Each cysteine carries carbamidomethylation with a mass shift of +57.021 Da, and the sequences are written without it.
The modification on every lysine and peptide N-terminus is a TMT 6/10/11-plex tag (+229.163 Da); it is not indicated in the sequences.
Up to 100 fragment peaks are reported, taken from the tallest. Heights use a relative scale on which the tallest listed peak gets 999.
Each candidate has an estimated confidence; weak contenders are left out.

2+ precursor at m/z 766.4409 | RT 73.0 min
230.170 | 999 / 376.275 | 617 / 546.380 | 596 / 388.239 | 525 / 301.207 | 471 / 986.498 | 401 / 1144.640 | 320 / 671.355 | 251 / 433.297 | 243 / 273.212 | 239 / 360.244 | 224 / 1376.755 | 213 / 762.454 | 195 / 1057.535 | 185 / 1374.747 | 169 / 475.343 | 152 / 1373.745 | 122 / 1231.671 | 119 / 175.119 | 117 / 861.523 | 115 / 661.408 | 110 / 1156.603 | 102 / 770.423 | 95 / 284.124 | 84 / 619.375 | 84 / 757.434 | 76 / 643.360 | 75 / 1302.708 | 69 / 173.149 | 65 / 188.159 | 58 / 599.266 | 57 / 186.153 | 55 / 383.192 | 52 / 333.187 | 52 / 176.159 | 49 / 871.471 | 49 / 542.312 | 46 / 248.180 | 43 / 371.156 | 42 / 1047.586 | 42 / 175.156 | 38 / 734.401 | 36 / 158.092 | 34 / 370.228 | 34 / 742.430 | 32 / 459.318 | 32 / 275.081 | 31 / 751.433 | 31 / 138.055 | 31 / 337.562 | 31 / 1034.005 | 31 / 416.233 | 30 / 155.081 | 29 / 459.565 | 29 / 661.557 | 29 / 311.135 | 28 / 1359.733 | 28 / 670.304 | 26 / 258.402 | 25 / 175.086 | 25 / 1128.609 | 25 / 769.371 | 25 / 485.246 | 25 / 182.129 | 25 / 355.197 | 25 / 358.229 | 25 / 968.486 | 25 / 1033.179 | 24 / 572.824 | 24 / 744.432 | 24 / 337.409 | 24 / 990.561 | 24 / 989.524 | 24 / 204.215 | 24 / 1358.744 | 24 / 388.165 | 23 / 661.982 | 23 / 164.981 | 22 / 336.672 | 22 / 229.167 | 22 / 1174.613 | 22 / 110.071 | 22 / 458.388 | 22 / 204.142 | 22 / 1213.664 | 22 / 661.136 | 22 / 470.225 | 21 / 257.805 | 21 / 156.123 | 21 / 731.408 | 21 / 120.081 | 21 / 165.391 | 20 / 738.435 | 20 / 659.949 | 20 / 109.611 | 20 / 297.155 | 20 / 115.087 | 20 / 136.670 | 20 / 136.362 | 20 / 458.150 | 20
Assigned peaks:
| m/z | ion |
|---|---|
| 376.275 | y1 |
| 475.343 | y2 |
| 546.380 | y3 |
| 661.408 | y4 |
| 762.454 | y5 |
| 861.523 | y6 |
| 990.561 | y7 |
| 1047.586 | y8 |
| 1144.640 | y9 |
| 572.824 | y9++ |
| 1231.671 | y10 |
| 301.207 | b1 |
| 388.239 | b2 |
| 542.312 | b4 |
| 671.355 | b5 |
| 770.423 | b6 |
| 871.471 | b7 |
| 986.498 | b8 |
| 1057.535 | b9 |
| 1156.603 | b10 |
| 1213.664 | y10-H2O |
| 370.228 | b2-H2O |
| 968.486 | b8-H2O |
| 273.212 | a1 |
| 360.244 | a2 |
| 643.360 | a5 |
| 742.430 | a6 |
| 1128.609 | a10 |
| 757.434 | p-H2O++ |
| 155.081 | PG internal |
| 284.124 | PGE internal |
| 371.156 | SPGE internal |
| 383.192 | PGEV internal |
| 599.266 | PGEVTD internal |
| 230.170 | cleaved tag |
Candidates, best first:
- ASPGEVTDAVK	confident
Modifications: only the fixed ones
Intensity explained: 71%
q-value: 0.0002
From protein: 1,5-anhydro-D-fructose reductase (Akr1e2, Q9DCT1)
Position in protein: 14-24
Species: Mus musculus

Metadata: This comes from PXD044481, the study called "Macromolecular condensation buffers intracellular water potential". Sample: Mus musculus. The sample: material: primary lung fibroblasts; tmt channels: control, hypoosmotic, hyperosmotic, low temperature, high temperature (duplicates) mixed in one run. Digested with trypsin. Recorded with HCD fragmentation (instrument: Q Exactive).